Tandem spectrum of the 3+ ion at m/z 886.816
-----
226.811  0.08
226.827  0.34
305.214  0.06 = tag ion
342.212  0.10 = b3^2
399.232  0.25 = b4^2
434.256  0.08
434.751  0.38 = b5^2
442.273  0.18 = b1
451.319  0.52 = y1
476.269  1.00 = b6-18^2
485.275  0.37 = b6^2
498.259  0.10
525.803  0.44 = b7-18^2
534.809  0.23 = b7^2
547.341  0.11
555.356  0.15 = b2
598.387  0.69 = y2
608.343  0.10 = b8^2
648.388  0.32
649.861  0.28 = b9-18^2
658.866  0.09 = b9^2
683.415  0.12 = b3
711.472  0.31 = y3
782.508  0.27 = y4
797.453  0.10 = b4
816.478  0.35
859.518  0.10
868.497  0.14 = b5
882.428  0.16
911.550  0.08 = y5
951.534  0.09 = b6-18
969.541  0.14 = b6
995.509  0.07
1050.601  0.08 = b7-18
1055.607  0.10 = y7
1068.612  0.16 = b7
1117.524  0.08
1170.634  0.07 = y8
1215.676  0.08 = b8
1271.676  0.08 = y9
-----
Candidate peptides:
1. [TMTpro]-HIQNATVFTATDGSEALFK[TMTpro]	near certain
Monoisotopic mass: 2657.4310 Da
Explained intensity: 79%
Bonds covered: 17 of 18
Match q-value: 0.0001
Source protein: Cyclic AMP receptor protein,catabolite gene activator (Bd3056, Q6MIU2)
Position in protein: 30-48
Species: Bdellovibrio bacteriovorus
Precursor neutral mass: 2657.426 Da
Stretches of unproven order: G13-S14

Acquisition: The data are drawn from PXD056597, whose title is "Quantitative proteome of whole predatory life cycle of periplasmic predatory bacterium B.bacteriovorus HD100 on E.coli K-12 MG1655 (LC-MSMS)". Sample origin: Bdellovibrio bacteriovorus HD100. Sample conditions: strain: HD100 and K-12 MG1655; material: cell pellet; genotype: wild type; medium: Ca/HEPES buffer. The peptides come from proteins digested with trypsin. Source instrument: Orbitrap Fusion Lumos.